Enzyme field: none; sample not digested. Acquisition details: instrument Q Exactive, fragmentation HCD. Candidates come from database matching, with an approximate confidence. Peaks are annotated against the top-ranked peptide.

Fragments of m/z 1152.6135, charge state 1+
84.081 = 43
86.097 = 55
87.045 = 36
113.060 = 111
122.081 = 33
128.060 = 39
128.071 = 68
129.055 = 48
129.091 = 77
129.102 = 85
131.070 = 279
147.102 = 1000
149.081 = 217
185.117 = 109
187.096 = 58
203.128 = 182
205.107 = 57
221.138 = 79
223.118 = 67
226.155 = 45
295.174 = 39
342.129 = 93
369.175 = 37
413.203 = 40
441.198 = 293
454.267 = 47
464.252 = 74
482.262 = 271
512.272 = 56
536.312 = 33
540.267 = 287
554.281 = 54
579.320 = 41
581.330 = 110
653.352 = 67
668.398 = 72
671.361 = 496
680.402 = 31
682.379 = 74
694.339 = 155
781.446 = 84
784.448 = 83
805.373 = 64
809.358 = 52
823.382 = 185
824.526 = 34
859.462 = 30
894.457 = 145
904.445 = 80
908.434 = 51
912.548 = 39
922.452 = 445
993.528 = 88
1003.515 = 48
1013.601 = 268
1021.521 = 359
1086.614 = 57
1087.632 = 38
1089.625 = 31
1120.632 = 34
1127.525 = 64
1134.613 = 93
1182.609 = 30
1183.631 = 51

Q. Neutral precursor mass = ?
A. Subtract 1.00728 from the m/z and multiply the result by 1: 1151.606 Da.

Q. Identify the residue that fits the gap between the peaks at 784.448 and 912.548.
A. The interval measures 128.100 and matches lysine (K), residue mass 128.095.

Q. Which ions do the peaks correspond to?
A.
- 671.361: y(6)
- 784.448: y(7) +L
- 912.548: y(8) +K
- 369.175: b(3) +[Gln->pyro-Glu]-QEK
- 482.262: b(4) +L
- 579.320: b(5) +P
- 694.339: b(6) +D
- 823.382: b(7) +E
- 922.452: b(8) +V
- 1021.521: b(9) +V
- 653.352: y(6)-H2O
- 805.373: b(7)-H2O
- 904.445: b(8)-H2O
- 1003.515: b(9)-H2O
- 454.267: a(4)
- 894.457: a(8)
- 993.528: a(9)
- 1134.613: precursor-H2O
- 342.129: int(PDE)
- 441.198: int(PDEV)
- 540.267: int(PDEVV)
- 84.081: imm K-NH3
- 86.097: imm L/I

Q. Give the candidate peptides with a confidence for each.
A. [Gln->pyro-Glu]-QEKLPDEVVL
Conf.: very high

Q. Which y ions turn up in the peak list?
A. y6, y7 and y8.